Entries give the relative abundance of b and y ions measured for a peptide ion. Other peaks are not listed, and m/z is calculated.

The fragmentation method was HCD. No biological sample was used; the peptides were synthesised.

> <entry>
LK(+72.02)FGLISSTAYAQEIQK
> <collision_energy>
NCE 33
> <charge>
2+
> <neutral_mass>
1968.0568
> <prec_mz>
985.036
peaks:
    m/z: 314.207 | I: 1000 b2
    m/z: 1225.606 | I: 663 y11
    m/z: 518.297 | I: 517 b4
    m/z: 1338.690 | I: 354 y12
    m/z: 716.394 | I: 301 y6
    m/z: 1138.574 | I: 298 y10
    m/z: 147.113 | I: 248 y1
    m/z: 879.457 | I: 240 y7
    m/z: 645.357 | I: 221 y5
    m/z: 461.276 | I: 214 b3
    m/z: 631.381 | I: 199 b5
    m/z: 950.494 | I: 183 y8
    m/z: 517.298 | I: 175 y4
    m/z: 1508.796 | I: 162 y14
    m/z: 388.255 | I: 156 y3
    m/z: 1051.542 | I: 153 y9
    m/z: 1655.864 | I: 140 y15
    m/z: 275.171 | I: 104 y2
END

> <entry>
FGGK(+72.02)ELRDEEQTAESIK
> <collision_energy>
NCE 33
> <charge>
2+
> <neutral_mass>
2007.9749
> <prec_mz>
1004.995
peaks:
    m/z: 347.229 | I: 1000 y3
    m/z: 147.113 | I: 979 y1
    m/z: 1233.575 | I: 557 b10
    m/z: 1361.633 | I: 536 b11
    m/z: 1662.761 | I: 489 b14
    m/z: 731.844 | I: 478 b12^2+
    m/z: 260.197 | I: 435 y2
    m/z: 476.271 | I: 393 y4
    m/z: 681.320 | I: 357 b11^2+
    m/z: 547.309 | I: 311 y5
    m/z: 1462.681 | I: 282 b12
    m/z: 975.489 | I: 278 b8
    m/z: 1104.532 | I: 277 b9
    m/z: 648.356 | I: 268 y6
    m/z: 1533.718 | I: 238 b13
    m/z: 860.462 | I: 228 b7
    m/z: 1749.793 | I: 210 b15
    m/z: 831.884 | I: 187 b14^2+
    m/z: 767.363 | I: 138 b13^2+
    m/z: 462.235 | I: 133 b4
    m/z: 776.415 | I: 131 y7
    m/z: 617.291 | I: 128 b10^2+
    m/z: 875.400 | I: 126 b15^2+
    m/z: 905.457 | I: 116 y8
    m/z: 902.950 | I: 108 y15^2+
    m/z: 1034.500 | I: 107 y9
    m/z: 591.277 | I: 106 b5
    m/z: 205.097 | I: 103 b2
    m/z: 1149.527 | I: 101 y10
    m/z: 704.361 | I: 77 b6
END

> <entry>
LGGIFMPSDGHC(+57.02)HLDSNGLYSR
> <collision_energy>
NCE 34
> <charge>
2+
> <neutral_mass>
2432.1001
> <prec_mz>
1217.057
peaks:
    m/z: 796.395 | I: 1000 y7
    m/z: 907.897 | I: 592 y16^2+
    m/z: 1814.787 | I: 561 y16
    m/z: 1161.565 | I: 537 y10
    m/z: 228.134 | I: 531 b3
    m/z: 911.422 | I: 464 y8
    m/z: 1515.676 | I: 459 y13
    m/z: 1024.506 | I: 397 y9
    m/z: 1321.595 | I: 312 y11
    m/z: 341.218 | I: 230 b4
    m/z: 175.119 | I: 215 y1
    m/z: 425.214 | I: 177 y3
    m/z: 595.320 | I: 174 y5
    m/z: 758.341 | I: 163 y13^2+
    m/z: 973.418 | I: 140 y17^2+
    m/z: 171.113 | I: 112 b2
    m/z: 488.287 | I: 108 b5
    m/z: 262.151 | I: 99 y2
    m/z: 1717.735 | I: 84 y15
    m/z: 1458.654 | I: 78 y12
END

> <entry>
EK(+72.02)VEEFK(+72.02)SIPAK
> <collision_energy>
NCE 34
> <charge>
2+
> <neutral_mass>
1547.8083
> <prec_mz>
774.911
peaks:
    m/z: 315.203 | I: 1000 y3
    m/z: 330.166 | I: 409 b2
    m/z: 1120.589 | I: 334 y9
    m/z: 147.113 | I: 258 y1
    m/z: 1219.657 | I: 217 y10
    m/z: 991.546 | I: 117 y8
    m/z: 862.503 | I: 112 y7
    m/z: 515.319 | I: 106 y5
    m/z: 218.150 | I: 99 y2
    m/z: 715.435 | I: 97 y6
    m/z: 429.234 | I: 93 b3
    m/z: 428.287 | I: 89 y4
    m/z: 558.277 | I: 40 b4
END

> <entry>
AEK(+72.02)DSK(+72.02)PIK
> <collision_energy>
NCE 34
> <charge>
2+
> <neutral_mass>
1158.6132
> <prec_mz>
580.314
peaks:
    m/z: 357.250 | I: 1000 y3
    m/z: 759.425 | I: 913 y6
    m/z: 959.541 | I: 732 y7
    m/z: 147.113 | I: 481 y1
    m/z: 644.398 | I: 471 y5
    m/z: 201.087 | I: 356 b2
    m/z: 401.203 | I: 189 b3
    m/z: 480.274 | I: 167 y7^2+
    m/z: 557.366 | I: 149 y4
    m/z: 260.197 | I: 126 y2
    m/z: 1088.583 | I: 59 y8
    m/z: 516.230 | I: 45 b4
    m/z: 544.795 | I: 15 y8^2+
END

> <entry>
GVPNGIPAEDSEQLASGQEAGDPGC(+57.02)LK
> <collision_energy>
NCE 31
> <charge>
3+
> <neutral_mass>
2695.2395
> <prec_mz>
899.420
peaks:
    m/z: 574.302 | I: 1000 y5
    m/z: 147.113 | I: 353 y1
    m/z: 746.350 | I: 280 y7
    m/z: 817.387 | I: 253 y8
    m/z: 1218.542 | I: 93 y12
    m/z: 689.329 | I: 83 y6
    m/z: 946.430 | I: 77 y9
    m/z: 1289.579 | I: 70 y13
    m/z: 157.097 | I: 64 b2
    m/z: 420.228 | I: 62 y3
    m/z: 1131.510 | I: 58 y11
    m/z: 260.197 | I: 41 y2
    m/z: 1079.981 | I: 30 y21^2+
    m/z: 254.150 | I: 28 b3
    m/z: 1270.582 | I: 25 y25^2+
    m/z: 538.298 | I: 22 b6
    m/z: 368.193 | I: 19 b4
    m/z: 1166.532 | I: 18 b12
    m/z: 287.655 | I: 18 y5^2+
    m/z: 873.902 | I: 11 y17^2+
    m/z: 765.865 | I: 10 y15^2+
    m/z: 1074.488 | I: 10 y10
    m/z: 1659.764 | I: 8 y16
    m/z: 477.249 | I: 6 y4
    m/z: 1530.722 | I: 3 y15
END

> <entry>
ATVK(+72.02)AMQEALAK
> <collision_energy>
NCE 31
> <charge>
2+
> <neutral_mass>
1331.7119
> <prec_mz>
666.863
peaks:
    m/z: 861.450 | I: 1000 y8
    m/z: 790.413 | I: 571 y7
    m/z: 147.113 | I: 428 y1
    m/z: 1061.566 | I: 383 y9
    m/z: 531.287 | I: 371 y9^2+
    m/z: 402.271 | I: 296 y4
    m/z: 218.150 | I: 263 y2
    m/z: 272.160 | I: 254 b3
    m/z: 173.092 | I: 243 b2
    m/z: 631.345 | I: 193 y11^2+
    m/z: 1160.634 | I: 159 y10
    m/z: 431.229 | I: 147 y8^2+
    m/z: 331.234 | I: 142 y3
    m/z: 472.277 | I: 104 b4
    m/z: 802.413 | I: 80 b7
    m/z: 931.455 | I: 79 b8
    m/z: 580.821 | I: 63 y10^2+
    m/z: 543.314 | I: 55 b5
    m/z: 674.354 | I: 39 b6
    m/z: 1002.492 | I: 34 b9
    m/z: 1261.682 | I: 7 y11
    m/z: 558.292 | I: 5 b10^2+
    m/z: 1115.577 | I: 4 b10
END

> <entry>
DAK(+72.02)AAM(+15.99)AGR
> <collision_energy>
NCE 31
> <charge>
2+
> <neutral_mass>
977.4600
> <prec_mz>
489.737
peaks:
    m/z: 592.287 | I: 1000 y6
    m/z: 387.187 | I: 712 b3
    m/z: 521.250 | I: 412 y5
    m/z: 396.705 | I: 411 y7^2+
    m/z: 187.071 | I: 243 b2
    m/z: 450.213 | I: 224 y4
    m/z: 175.119 | I: 171 y1
    m/z: 792.403 | I: 113 y7
    m/z: 232.140 | I: 87 y2
    m/z: 303.178 | I: 82 y3
    m/z: 374.171 | I: 22 b7^2+
    m/z: 676.297 | I: 8 b6
END

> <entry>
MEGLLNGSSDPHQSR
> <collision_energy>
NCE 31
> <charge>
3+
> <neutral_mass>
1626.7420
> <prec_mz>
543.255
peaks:
    m/z: 624.321 | I: 1000 y5
    m/z: 312.664 | I: 593 y5^2+
    m/z: 261.090 | I: 461 b2
    m/z: 318.112 | I: 459 b3
    m/z: 544.280 | I: 431 b5
    m/z: 390.210 | I: 412 y3
    m/z: 175.119 | I: 401 y1
    m/z: 262.151 | I: 345 y2
    m/z: 599.284 | I: 307 y11^2+
    m/z: 485.720 | I: 264 y9^2+
    m/z: 970.434 | I: 257 y9
    m/z: 826.380 | I: 252 y7
    m/z: 1084.477 | I: 248 y10
    m/z: 527.268 | I: 219 y4
    m/z: 739.348 | I: 210 y6
    m/z: 431.196 | I: 198 b4
    m/z: 913.412 | I: 195 y8
    m/z: 684.337 | I: 143 y13^2+
    m/z: 264.138 | I: 82 y4^2+
    m/z: 457.210 | I: 45 y8^2+
    m/z: 727.322 | I: 37 b14^2+
    m/z: 413.694 | I: 36 y7^2+
    m/z: 1197.561 | I: 31 y11
    m/z: 748.858 | I: 24 y14^2+
    m/z: 1310.645 | I: 18 y12
END

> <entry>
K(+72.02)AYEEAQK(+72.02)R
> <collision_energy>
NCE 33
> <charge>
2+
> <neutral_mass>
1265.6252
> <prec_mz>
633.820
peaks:
    m/z: 995.479 | I: 1000 y7
    m/z: 1066.516 | I: 407 y8
    m/z: 832.416 | I: 368 y6
    m/z: 703.373 | I: 300 y5
    m/z: 272.160 | I: 281 b2
    m/z: 435.224 | I: 222 b3
    m/z: 175.119 | I: 208 y1
    m/z: 574.331 | I: 206 y4
    m/z: 375.235 | I: 84 y2
    m/z: 503.294 | I: 82 y3
    m/z: 564.266 | I: 40 b4
    m/z: 693.309 | I: 18 b5
END

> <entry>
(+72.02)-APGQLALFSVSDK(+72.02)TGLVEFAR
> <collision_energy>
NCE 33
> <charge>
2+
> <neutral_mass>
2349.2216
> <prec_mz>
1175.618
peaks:
    m/z: 539.282 | I: 1000 b5
    m/z: 1294.664 | I: 967 y11
    m/z: 1480.764 | I: 890 y13
    m/z: 610.320 | I: 882 b6
    m/z: 1627.833 | I: 668 y14
    m/z: 1092.605 | I: 652 y9
    m/z: 522.267 | I: 520 y4
    m/z: 426.198 | I: 517 b4
    m/z: 393.224 | I: 395 y3
    m/z: 791.441 | I: 394 y7
    m/z: 175.119 | I: 368 y1
    m/z: 1393.732 | I: 345 y12
    m/z: 892.489 | I: 307 y8
    m/z: 621.336 | I: 279 y5
    m/z: 1740.917 | I: 268 y15
    m/z: 1207.632 | I: 253 y10
    m/z: 723.404 | I: 231 b7
    m/z: 1811.954 | I: 214 y16
    m/z: 246.156 | I: 147 y2
    m/z: 734.420 | I: 71 y6
    m/z: 1925.038 | I: 70 y17
    m/z: 298.140 | I: 68 b3
    m/z: 241.118 | I: 66 b2
    m/z: 870.472 | I: 45 b8
    m/z: 604.320 | I: 23 y10^2+
    m/z: 957.504 | I: 13 b9
    m/z: 1104.089 | I: 11 y20^2+
END